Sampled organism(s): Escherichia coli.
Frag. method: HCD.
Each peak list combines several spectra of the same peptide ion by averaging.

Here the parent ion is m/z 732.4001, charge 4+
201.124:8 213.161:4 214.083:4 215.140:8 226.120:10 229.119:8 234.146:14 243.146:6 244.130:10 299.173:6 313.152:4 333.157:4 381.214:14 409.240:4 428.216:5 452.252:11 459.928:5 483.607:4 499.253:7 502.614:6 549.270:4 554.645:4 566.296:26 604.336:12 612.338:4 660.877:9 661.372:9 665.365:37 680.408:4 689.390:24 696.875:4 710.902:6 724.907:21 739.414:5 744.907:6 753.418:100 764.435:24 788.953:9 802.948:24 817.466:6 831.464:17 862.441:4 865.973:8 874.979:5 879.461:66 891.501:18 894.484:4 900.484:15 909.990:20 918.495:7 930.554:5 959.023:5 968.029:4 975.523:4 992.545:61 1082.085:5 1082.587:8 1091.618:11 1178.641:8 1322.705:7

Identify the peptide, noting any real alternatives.
LANKPGVHIYNLGAGVGSSVLDVVNAFSK
Confidence in the match: very high, 99%

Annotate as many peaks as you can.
{"internal LD-CO": 201.124, "internal VL": 213.161, "internal VGS-H2O": 226.120, "internal LD": 229.119, "y2": 234.146, "internal NK": 243.146, "internal VGS": 244.130, "b3": 299.173, "internal NAF": 333.157, "y3": 381.214, "b8++": 409.240, "internal DVVN": 428.216, "y4": 452.252, "b13+++": 459.928, "b14+++": 483.607, "b15+++": 502.614, "y5-NH3": 549.270, "b17+++": 554.645, "y5": 566.296, "b11++": 604.336, "b12++": 660.877, "b12++ 13C": 661.372, "y6": 665.365, "b7": 680.408, "b13++": 689.390, "b14++": 724.907, "b15-NH3++": 744.907, "b15++": 753.418, "y7": 764.435, "b16++": 802.948, "b8": 817.466, "b17++": 831.464, "y8-NH3": 862.441, "b18-H2O++": 865.973, "b18++": 874.979, "y8": 879.461, "b19-NH3++": 909.990, "b19++": 918.495, "b9": 930.554, "b20-H2O++": 959.023, "b20++": 968.029, "y9-NH3": 975.523, "y9": 992.545, "b22++": 1082.085, "b22++ 13C": 1082.587, "y10": 1091.618, "y11": 1178.641, "y13": 1322.705}